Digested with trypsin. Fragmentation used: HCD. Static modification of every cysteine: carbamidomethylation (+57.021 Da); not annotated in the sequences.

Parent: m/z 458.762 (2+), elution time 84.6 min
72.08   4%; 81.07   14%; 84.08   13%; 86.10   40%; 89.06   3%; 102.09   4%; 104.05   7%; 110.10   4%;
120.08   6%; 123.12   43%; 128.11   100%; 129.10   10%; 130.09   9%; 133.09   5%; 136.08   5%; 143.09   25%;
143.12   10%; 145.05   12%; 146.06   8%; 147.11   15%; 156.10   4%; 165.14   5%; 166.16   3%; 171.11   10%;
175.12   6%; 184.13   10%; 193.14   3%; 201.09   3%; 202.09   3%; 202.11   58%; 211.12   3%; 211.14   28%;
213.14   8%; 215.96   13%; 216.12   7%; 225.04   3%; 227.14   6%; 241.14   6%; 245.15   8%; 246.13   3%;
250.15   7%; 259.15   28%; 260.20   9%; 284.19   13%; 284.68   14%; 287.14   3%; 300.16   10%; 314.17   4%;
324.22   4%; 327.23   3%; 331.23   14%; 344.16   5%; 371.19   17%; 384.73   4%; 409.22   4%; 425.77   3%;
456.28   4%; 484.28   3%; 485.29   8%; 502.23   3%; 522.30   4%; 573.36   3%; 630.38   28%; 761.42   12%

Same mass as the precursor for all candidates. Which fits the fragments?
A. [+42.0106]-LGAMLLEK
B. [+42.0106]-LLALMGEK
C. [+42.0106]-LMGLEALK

C

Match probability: 0.90
Assigned peaks: 128.11 -> a1; 86.10 -> imm(L/I); 259.15 -> a2; 630.38 -> y6; 371.19 -> int. GLEA; 147.11 -> y1; 331.23 -> y3; 84.08 -> imm(K-NH3); 761.42 -> y7; 129.10 -> y1-H2O; 300.16 -> int. GLE; 130.09 -> y1-NH3; 260.20 -> y2; 104.05 -> imm(M); 344.16 -> b3; 314.17 -> int. LEA; 156.10 -> b1; 573.36 -> y5; 287.14 -> b2